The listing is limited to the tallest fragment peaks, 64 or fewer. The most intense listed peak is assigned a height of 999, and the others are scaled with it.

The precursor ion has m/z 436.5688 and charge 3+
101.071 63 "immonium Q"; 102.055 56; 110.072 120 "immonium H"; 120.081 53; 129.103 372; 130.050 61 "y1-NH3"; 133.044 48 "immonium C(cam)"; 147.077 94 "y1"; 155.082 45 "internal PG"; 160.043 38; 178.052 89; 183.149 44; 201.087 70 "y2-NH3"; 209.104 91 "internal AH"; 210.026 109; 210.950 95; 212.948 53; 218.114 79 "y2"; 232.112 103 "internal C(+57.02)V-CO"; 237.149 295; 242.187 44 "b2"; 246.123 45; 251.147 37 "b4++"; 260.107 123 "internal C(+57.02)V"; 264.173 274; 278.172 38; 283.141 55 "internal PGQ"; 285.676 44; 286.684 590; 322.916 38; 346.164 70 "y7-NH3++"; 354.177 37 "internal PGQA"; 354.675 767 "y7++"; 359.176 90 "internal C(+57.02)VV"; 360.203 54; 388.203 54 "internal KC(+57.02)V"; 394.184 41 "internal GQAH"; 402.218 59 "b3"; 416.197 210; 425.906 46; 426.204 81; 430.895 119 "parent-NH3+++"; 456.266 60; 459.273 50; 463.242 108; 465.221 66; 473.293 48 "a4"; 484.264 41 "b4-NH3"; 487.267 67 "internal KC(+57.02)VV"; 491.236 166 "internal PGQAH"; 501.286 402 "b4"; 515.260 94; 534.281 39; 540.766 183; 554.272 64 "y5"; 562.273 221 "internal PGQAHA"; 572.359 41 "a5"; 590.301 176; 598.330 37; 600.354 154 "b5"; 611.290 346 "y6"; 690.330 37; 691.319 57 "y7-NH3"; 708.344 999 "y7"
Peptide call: LKC(+57.02)VVPGQAHAQ
Reliability: 98%
Modified residues: carbamidomethylation on C3; Elemental formula: C56H94N18O16S; Calculated monoisotopic mass: 1306.6816 Da; Error: +2.3 ppm; Intensity explained: 58%; Bond coverage: 8 of 11; Source protein: Basement membrane-specific heparan sulfate proteoglycan core protein (HSPG2, P98160); Organism: Homo sapiens; Measured neutral mass: 1306.685 Da; Order not fixed by the main ion series: L1-K2, Q8-H10

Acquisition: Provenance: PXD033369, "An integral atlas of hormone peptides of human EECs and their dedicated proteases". The sample is from Homo sapiens. Human ileum-derived organoids with doxycycline-inducible NEUROG3 were differentiated into enteroendocrine cells to study prohormone processing. CRISPR-Cas9 knockouts of hormone-processing proteases (PCSK1, PCSK2, PCSK1/PCSK2, CPE, CPB1 and others) were compared with parental and wild-type sibling clones by peptidomics of intracellular lysates and stimulated secretomes, in technical triplicates. Experimental condition: genotype: wild type. Proteolytic digestion was not part of the sample preparation. The peptides were measured on Orbitrap Exploris 480.